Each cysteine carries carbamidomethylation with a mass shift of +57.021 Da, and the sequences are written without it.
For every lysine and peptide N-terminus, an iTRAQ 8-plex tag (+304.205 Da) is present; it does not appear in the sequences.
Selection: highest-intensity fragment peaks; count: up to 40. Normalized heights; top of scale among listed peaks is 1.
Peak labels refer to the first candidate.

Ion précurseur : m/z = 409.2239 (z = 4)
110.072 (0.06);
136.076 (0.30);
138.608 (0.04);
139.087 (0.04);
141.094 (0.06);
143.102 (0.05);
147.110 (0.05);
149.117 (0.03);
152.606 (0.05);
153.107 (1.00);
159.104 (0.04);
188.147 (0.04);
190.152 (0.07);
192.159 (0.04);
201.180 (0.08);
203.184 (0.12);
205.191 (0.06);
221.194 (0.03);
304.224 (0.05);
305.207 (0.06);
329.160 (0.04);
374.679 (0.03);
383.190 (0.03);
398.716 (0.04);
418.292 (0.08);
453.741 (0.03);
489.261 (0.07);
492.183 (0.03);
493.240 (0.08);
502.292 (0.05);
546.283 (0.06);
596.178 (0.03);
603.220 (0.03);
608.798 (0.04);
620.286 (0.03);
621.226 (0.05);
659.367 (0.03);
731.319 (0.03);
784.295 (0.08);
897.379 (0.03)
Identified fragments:
ion	m/z
imm. Y	136.076
b1	418.292
y7 2+	608.798
y4 2+	398.716
Leading candidate: LYPCQCGK, 0.75
Observed mass: 1632.866 Da

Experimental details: The origin of the sample is Sus scrofa domesticus. Sample conditions: run type: fraction series; strain: Duroc x Landrace x Large White crossbred; material: longissimus dorsi skeletal muscle; multiplexed diets: control (1.31% lysine), lysine deficiency (0.83% lysine), lysine rescue, pooled reference; fraction: 14. The peptides result from digestion with trypsin. Acquired on Orbitrap Fusion with HCD.